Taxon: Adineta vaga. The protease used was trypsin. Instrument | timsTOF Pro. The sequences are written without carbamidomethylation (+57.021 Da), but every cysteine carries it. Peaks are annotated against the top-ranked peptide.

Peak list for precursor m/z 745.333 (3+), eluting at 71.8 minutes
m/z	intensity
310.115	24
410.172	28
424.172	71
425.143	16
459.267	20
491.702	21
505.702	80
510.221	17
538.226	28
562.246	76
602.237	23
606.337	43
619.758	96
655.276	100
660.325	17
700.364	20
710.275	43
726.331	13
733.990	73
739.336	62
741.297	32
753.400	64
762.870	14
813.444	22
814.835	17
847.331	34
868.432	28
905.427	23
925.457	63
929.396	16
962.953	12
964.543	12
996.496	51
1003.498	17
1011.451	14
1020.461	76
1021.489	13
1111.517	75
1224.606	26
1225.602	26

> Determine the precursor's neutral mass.
It is 2232.977 Da, since (m/z − 1.00728) × 3 gives that value.

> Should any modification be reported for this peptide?
None to report.

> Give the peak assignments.
459.267  y4
606.337  y5 +F
753.400  y6 +F
868.432  y7 +D
925.457  y8 +G
996.496  y9 +A
1111.517  y10 +D
1224.606  y11 +L
762.870  y13++ +HY
905.427  y16++ +LGD
962.953  y17++ +D
1020.461  y18++ +D
726.331  y19+++ +H
310.115  b3 +GHD
425.143  b4 +D
538.226  b5 +L
710.275  b7 +GD
847.331  b8 +H
424.172  b8++
505.702  b9++ +Y
562.246  b10++ +L
619.758  b11++ +D
655.276  b12++ +A
741.297  b14++ +GD
814.835  b15++ +F
1011.451  y18-H2O++
739.336  parent-H2O+++
410.172  DFF internal
1225.602  y11 isotope

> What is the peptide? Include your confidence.
GHDDLGDHYLDAGDFFNAVR
Probability correct: 99%
Next best: n/a